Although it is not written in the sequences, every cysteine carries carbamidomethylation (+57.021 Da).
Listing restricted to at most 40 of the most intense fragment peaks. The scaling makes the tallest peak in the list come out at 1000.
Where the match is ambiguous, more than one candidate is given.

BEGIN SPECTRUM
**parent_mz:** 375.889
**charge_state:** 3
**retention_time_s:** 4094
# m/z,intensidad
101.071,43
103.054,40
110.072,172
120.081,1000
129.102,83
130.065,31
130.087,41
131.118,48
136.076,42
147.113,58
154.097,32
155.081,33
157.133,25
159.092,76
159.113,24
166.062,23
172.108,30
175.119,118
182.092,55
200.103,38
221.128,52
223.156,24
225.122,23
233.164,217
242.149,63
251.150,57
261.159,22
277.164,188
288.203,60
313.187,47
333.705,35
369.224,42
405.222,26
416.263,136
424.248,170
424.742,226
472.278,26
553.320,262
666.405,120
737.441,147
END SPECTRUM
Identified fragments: 101.07 immonium Q | 110.07 immonium H | 120.08 immonium F | 172.11 int. QA-CO | 175.12 y1+ | 200.10 int. QA | 223.16 int. IH-CO | 233.16 a2+ | 242.15 int. LQ | 251.15 int. IH | 261.16 b2+ | 277.16 y4++ | 288.20 y2+ | 313.19 int. LQA | 333.71 y5++ | 369.22 y6++ | 416.26 y3+ | 424.74 y7-NH3++ | 553.32 y4+ | 666.41 y5+ | 737.44 y6+
Peptide matches:
1. FLQAIHQLR - 99%
Modifications: none; Chemical formula: C52H84N16O12; Backbone bonds with an ion: 7 of 8; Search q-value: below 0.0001; Observed mass: 1124.645 Da

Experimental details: Derived from Mus musculus. The sample: genotype: wild type; material: forebrain; extract: integral membrane fraction (carbonate-extracted); time: adult. Digestion of the proteins employed trypsin.